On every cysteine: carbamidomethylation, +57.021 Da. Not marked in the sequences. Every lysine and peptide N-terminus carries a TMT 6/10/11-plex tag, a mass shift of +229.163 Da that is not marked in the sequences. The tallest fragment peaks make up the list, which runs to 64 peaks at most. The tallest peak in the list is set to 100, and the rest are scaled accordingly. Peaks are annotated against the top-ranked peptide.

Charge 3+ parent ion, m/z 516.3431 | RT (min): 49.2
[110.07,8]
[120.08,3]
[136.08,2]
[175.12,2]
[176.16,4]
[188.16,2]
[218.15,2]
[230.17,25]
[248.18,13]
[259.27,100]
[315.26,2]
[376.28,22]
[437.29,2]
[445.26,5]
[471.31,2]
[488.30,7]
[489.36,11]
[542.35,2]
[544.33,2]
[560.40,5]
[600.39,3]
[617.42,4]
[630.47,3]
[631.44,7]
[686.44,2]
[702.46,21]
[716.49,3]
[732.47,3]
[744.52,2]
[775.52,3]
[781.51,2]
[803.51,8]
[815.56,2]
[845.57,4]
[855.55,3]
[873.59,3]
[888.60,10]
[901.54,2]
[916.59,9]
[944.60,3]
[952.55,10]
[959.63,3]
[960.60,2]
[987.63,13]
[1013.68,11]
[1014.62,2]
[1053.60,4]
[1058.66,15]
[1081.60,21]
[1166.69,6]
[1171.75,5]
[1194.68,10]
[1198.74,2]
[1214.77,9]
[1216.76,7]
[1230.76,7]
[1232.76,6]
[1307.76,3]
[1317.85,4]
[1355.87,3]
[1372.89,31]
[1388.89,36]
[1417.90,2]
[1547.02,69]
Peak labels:
376.28 y1
489.36 y2
560.40 y3
631.44 y4
744.52 y5
845.57 y6
960.60 y7
702.46 b2
803.51 b3
916.59 b4
987.63 b5
1058.66 b6
1171.75 b7
775.52 a3
888.60 a4
959.63 a5
1547.02 prec
230.17 tag ion
Sequence: KDTLAAIK
How sure: very strong, 99%
Modified residues: only the fixed ones
Precursor mass error: +0.8 ppm
Matched intensity: 39%
Backbone bonds with an ion: 7 of 7
Source protein: ABC transporter glutamine-binding protein GlnH (glnH, O34563)

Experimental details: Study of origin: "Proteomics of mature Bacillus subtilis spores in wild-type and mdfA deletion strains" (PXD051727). Species: Bacillus subtilis PY79. Conditions of this sample: strain: PY79; material: mature spores; extract: high pH reversed-phase peptide fraction; fraction: 6. Protein cleavage by trypsin. Mass spectrometer used: Orbitrap Fusion.